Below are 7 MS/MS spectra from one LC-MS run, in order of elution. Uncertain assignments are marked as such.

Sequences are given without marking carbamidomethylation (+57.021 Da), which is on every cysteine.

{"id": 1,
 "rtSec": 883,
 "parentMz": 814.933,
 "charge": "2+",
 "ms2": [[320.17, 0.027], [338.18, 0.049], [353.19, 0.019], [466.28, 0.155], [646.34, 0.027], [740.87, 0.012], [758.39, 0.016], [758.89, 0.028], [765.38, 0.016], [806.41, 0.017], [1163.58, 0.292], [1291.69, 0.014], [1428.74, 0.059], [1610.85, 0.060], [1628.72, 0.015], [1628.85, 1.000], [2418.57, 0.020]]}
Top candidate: ISHKPSTLSSSDITR
Confidence: strong
Monoisotopic mass: 1627.8529 Da
Order not fixed by the main ion series: P5-L8, S9-R15
Peaks accounted for:
b3-H2O 320.17
b3 338.18
SHK internal 353.19
b4 466.28
y12++ 646.34
y14++ 758.39
y14++ isotope 758.89
y7 765.38
parent-NH3++ 806.41
y11 1163.58
y12 1291.69
y13 1428.74
parent 1628.85

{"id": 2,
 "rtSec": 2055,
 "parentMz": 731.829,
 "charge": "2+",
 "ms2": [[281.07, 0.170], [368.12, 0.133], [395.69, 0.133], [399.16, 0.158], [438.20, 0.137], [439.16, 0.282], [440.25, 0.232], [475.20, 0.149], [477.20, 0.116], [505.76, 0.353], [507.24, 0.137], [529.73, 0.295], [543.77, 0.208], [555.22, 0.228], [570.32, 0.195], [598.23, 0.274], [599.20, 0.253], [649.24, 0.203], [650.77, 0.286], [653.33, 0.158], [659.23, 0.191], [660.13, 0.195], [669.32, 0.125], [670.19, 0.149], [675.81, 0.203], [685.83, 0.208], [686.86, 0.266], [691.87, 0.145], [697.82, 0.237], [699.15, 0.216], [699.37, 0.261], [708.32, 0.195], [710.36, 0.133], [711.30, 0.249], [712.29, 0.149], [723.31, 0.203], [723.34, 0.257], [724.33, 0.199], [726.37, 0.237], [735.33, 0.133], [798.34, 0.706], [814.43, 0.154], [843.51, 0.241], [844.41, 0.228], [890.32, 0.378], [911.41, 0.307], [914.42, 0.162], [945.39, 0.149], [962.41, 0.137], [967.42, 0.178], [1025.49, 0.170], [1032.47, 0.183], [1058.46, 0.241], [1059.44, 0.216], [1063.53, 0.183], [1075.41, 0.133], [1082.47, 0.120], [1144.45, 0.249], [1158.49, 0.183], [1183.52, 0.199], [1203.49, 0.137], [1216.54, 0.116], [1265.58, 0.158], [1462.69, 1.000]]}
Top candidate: GALYM(+15.99)ISDASGSM(+15.99)K
Confidence: strong
Monoisotopic mass: 1461.6480 Da
Order not fixed by the main ion series: G1-Y4, D8-S10, S12-K14
Peaks accounted for:
y4 438.20
y10++ 529.73
y7 711.30
parent-NH3++ 723.31
y8 798.34
y9 911.41
y10 1058.46
b11 1082.47
y11-H2O 1203.49

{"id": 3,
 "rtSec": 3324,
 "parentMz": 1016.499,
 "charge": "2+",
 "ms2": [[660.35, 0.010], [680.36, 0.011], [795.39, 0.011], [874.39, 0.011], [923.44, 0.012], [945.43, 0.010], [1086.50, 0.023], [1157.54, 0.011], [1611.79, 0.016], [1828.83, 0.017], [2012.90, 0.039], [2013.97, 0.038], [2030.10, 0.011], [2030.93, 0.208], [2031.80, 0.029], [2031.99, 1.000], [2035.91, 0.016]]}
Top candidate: SGIYHSGANGVTLDLVEGDK
Confidence: weak
Peaks accounted for:
y6 660.35
y16 1611.79
parent 2031.99
Probable co-eluting peptide: TTVDNSQQAYQDAFDISK [z=2] - y6 680.36, y7 795.39, b8 874.39, y8 923.44, b9 945.43, y9 1086.50, y10 1157.54, y16 1828.83

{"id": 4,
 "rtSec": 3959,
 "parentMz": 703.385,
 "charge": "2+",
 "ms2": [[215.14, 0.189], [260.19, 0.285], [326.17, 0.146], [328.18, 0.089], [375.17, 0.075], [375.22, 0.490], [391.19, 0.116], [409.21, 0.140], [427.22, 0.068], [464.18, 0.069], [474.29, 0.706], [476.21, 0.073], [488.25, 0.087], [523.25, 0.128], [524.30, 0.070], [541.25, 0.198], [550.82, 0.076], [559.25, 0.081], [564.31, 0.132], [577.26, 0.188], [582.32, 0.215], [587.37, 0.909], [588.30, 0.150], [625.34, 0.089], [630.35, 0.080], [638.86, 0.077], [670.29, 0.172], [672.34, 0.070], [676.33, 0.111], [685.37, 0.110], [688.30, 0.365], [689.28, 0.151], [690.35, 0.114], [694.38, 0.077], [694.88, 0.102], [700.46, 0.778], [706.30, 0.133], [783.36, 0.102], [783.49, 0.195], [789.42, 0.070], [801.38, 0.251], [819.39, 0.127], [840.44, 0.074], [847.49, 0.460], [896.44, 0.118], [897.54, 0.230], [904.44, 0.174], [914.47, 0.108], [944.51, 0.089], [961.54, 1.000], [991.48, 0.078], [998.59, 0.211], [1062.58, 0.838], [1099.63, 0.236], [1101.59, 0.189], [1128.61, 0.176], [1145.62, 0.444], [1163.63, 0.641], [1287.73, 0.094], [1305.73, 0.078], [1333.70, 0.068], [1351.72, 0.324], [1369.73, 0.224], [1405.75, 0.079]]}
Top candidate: ELTTNM(+15.99)IIVDLK
Confidence: weak
Other possibilities: ELTTNM(+15.99)ILVDLK (weak)
Peaks accounted for (best match):
a2 215.14
y2 260.19
b3-H2O 326.17
IVD internal 328.18
NM(+15.99)I internal 375.17
y3 375.22
b4-H2O 427.22
TTNM(+15.99) internal 464.18
y4 474.29
TNM(+15.99)I internal 476.21
NM(+15.99)II internal 488.25
y10++ 582.32
y5 587.37
y11-NH3++ 630.35
y11++ 638.86
b6-H2O 688.30
b6-NH3 689.28
parent-H2O++ 694.38
parent-H2O++ isotope 694.88
y6 700.46
b6 706.30
y7-CH4SO 783.49
b7-H2O 801.38
b7 819.39
y7 847.49
y8-CH4SO 897.54
b8-H2O 914.47
y8-NH3 944.51
y8 961.54
y9-CH4SO 998.59
y9 1062.58
y10-CH4SO 1099.63
y10-H2O 1145.62
y10 1163.63
parent 1405.75

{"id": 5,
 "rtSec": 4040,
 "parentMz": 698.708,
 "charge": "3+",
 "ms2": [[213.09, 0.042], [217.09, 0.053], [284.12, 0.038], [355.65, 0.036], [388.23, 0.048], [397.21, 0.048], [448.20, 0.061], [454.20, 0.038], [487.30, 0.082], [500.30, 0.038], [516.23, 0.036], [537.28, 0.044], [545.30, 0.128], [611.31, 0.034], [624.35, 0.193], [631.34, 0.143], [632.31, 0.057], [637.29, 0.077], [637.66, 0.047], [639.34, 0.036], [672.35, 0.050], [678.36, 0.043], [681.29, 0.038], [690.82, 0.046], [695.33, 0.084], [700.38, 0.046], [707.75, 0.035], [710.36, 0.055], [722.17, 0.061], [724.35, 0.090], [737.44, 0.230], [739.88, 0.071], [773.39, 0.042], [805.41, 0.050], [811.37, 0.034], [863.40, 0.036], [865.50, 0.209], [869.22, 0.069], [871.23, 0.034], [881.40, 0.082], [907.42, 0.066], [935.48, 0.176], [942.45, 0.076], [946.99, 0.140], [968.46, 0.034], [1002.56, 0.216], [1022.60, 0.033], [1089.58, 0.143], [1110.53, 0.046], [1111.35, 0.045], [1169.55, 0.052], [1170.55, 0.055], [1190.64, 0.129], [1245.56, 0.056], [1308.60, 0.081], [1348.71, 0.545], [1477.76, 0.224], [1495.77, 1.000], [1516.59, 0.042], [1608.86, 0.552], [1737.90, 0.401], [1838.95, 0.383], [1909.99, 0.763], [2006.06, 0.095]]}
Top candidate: ALATEIFSATSHQLHVNVR
Confidence: very strong
Monoisotopic mass: 2093.1018 Da
Order not fixed by the main ion series: A1-L2, N17-R19
Peaks accounted for:
y3 388.23
TSHQ internal 454.20
y4 487.30
y9++ 545.30
y5 624.35
y11++ 631.34
y6 737.44
y13-NH3++ 739.88
y7 865.50
y17-NH3++ 946.99
y8 1002.56
y9 1089.58
y10 1190.64
y12 1348.71
y13-H2O 1477.76
y13 1495.77
y14 1608.86
y15 1737.90
y16 1838.95
y17 1909.99
y18-NH3 2006.06

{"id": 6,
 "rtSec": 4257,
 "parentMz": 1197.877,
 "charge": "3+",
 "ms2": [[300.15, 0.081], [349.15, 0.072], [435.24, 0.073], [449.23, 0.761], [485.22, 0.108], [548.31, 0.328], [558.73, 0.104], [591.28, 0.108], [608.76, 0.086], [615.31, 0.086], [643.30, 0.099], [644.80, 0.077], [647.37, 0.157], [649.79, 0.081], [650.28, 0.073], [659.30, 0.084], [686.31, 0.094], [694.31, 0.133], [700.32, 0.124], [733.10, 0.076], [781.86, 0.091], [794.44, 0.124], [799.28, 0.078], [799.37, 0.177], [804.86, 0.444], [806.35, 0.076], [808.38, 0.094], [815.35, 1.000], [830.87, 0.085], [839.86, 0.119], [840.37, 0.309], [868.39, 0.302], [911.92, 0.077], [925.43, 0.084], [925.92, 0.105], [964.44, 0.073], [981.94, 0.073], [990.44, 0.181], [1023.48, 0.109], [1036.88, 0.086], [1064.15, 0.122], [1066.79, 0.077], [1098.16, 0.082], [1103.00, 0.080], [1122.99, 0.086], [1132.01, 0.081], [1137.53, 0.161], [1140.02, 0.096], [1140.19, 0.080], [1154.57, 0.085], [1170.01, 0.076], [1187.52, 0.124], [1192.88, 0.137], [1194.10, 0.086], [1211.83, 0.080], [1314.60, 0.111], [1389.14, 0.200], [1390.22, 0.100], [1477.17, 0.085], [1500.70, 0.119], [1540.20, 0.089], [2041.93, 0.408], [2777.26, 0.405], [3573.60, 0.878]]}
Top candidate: VGETGQAGDPGM(+15.99)VTAYGAGLEGGSTGTACEFVVNTSK
Confidence: strong
Monoisotopic mass: 3590.6141 Da
Order not fixed by the main ion series: V1-A7, P10-A15, G17-G23, S24-T27, A28-E30, N34-K37
Peaks accounted for:
YGAG internal 349.15
y4 449.23
y5 548.31
b7 643.30
y6 647.37
b8 700.32
y7 794.44
y16-NH3++ 799.37
b9 815.35
y22++ 1103.00
y10-NH3 1137.53
y10 1154.57
y28++ 1389.14
y14 1500.70
y21 2041.93
y28 2777.26

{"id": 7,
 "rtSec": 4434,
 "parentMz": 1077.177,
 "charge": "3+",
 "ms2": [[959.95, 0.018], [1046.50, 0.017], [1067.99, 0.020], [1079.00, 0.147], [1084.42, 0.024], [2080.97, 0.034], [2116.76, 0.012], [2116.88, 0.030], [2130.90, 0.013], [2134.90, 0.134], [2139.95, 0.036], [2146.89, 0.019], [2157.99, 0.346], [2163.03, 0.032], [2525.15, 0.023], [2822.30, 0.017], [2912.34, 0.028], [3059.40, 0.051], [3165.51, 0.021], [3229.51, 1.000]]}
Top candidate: VAFSTSLM(+15.99)VNDEHYHLGPFDENTTVVYK
Confidence: weak
Peaks accounted for:
y25 2912.34
y26 3059.40
parent 3229.51

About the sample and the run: Proteins were subjected to digestion with trypsin. What were the spectra measured on? timsTOF Pro.